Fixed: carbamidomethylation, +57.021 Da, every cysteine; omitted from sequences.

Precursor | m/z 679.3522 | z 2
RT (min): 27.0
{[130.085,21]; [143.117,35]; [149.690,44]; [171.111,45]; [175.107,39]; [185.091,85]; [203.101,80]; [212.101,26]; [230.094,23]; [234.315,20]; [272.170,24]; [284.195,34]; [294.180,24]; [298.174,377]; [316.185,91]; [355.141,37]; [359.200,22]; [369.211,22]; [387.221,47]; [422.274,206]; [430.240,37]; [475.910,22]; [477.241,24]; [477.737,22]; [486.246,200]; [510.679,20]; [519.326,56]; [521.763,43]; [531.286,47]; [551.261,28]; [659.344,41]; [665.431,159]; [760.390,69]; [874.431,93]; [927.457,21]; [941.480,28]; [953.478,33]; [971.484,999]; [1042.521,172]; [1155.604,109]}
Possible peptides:
* TTLAPNTQTASPR (prob. 99%)
Calculated monoisotopic mass: 1356.6997 Da
Precursor error: -7.3 ppm
Matched intensity: 77%
Order taken from the database: P12-R13
Fragment annotation: 175.107 (a2), 185.091 (b2-H2O), 203.101 (b2), 212.101 (int PN), 272.170 (y2), 298.174 (b3-H2O), 316.185 (b3), 359.200 (y3), 369.211 (b4-H2O), 387.221 (b4), 430.240 (y4), 477.241 (y9-H2O^2+), 477.737 (y9-NH3^2+), 486.246 (y9^2+), 521.763 (y10^2+), 531.286 (y5), 659.344 (y6), 760.390 (y7), 874.431 (y8), 953.478 (y9-H2O), 971.484 (y9), 1042.521 (y10), 1155.604 (y11)

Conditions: Cleavage enzyme: trypsin. The peptide ions were fragmented by HCD; the mass spectrometer was Orbitrap Fusion Lumos.